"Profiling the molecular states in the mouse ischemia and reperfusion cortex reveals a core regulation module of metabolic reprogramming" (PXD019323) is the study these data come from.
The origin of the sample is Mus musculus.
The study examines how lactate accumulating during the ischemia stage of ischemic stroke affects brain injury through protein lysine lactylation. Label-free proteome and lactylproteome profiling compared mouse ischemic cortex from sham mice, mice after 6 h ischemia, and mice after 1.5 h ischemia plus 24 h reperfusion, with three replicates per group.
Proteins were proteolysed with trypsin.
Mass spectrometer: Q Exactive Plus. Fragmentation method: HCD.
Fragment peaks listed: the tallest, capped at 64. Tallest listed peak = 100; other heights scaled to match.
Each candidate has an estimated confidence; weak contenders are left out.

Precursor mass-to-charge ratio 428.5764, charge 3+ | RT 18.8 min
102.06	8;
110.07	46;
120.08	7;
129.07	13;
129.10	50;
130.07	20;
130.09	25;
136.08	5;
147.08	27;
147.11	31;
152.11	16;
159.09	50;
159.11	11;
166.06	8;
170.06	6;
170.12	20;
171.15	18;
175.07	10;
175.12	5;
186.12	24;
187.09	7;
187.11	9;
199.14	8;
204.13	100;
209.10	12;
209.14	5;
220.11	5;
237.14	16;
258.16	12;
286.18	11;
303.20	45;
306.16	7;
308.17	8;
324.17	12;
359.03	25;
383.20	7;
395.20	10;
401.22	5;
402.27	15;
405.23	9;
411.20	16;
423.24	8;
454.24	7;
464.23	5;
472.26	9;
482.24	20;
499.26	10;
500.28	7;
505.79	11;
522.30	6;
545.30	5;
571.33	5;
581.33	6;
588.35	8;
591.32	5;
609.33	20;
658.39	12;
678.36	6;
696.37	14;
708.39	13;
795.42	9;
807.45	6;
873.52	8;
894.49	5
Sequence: SSVHAK(+86.04)WVVGK, probable
PTMs: hydroxyisobutyrylation on K6
Monoisotopic mass: 1282.7034 Da
Mass error: +3.1 ppm
Explained intensity: 73%
Measured neutral mass: 1282.707 Da
Order not shown by the fragments: none
Annotated peaks: {"y_1": 147.11, "y_2": 204.13, "y_3": 303.20, "y_3²⁺": 152.11, "y_4": 402.27, "y_5": 588.35, "y_7": 873.52, "y_8²⁺": 505.79, "b_2": 175.07, "b_4": 411.20, "b_5": 482.24, "b_6": 696.37, "y_1-H2O": 129.10, "y_1-NH3": 130.09, "y_2-H2O": 186.12, "y_2-NH3": 187.11, "y_3-NH3": 286.18, "y_5-NH3": 571.33, "b_5-H2O": 464.23, "b_6-H2O": 678.36, "a_2": 147.08, "a_4": 383.20, "a_5": 454.24, "VV-CO internal": 171.15, "VV internal": 199.14, "HA internal": 209.10, "VH-CO internal": 209.14, "VH internal": 237.14, "SVH-H2O internal": 306.16, "VHA internal": 308.17, "SVH internal": 324.17, "SVHA internal": 395.20, "K(+86.04)W internal": 401.22, "HAK(+86.04) internal": 423.24, "AK(+86.04)W internal": 472.26, "VHAK(+86.04) internal": 522.30, "immonium H": 110.07, "immonium W": 159.09}